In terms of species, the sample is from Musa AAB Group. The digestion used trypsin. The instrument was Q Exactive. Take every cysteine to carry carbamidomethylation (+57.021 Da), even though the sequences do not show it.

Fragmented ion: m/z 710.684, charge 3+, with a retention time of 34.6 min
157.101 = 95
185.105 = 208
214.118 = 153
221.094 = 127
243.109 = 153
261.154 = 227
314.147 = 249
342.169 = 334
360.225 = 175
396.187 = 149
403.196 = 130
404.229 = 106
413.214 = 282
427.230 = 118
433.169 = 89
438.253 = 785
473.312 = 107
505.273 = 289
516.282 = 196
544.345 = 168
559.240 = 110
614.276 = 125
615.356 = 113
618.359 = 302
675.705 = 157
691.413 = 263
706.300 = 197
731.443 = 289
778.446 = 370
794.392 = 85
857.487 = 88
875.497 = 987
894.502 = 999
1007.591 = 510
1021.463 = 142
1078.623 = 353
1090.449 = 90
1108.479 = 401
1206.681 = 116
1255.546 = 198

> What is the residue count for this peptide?
It contains 19 residues.

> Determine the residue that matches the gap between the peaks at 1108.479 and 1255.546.
A gap of 147.067 fits phenylalanine (F), residue mass 147.068.

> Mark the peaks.
261.15 -> y2 | 360.23 -> y3 | 473.31 -> y4 | 544.35 -> y5 | 691.41 -> y6 | 778.45 -> y7 | 875.50 -> y8 | 438.25 -> y8 2+ | 221.09 -> b2 | 1108.48 -> b10 | 1255.55 -> b11 | 857.49 -> y8-H2O | 433.17 -> b4-H2O | 403.20 -> internal-PSFA | 516.28 -> internal-PSFAL

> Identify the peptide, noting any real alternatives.
YGTEVKDEEGFPSFALVNK
Match confidence: very strong
Another precursor seems to contribute: VNQAIYLLTTGAR (2+), giving 214.12 -> b2 | 413.21 -> b4 | 505.27 -> y5 | 618.36 -> y6 | 731.44 -> y7 | 894.50 -> y8 | 1007.59 -> y9 | 1078.62 -> y10 | 1206.68 -> y11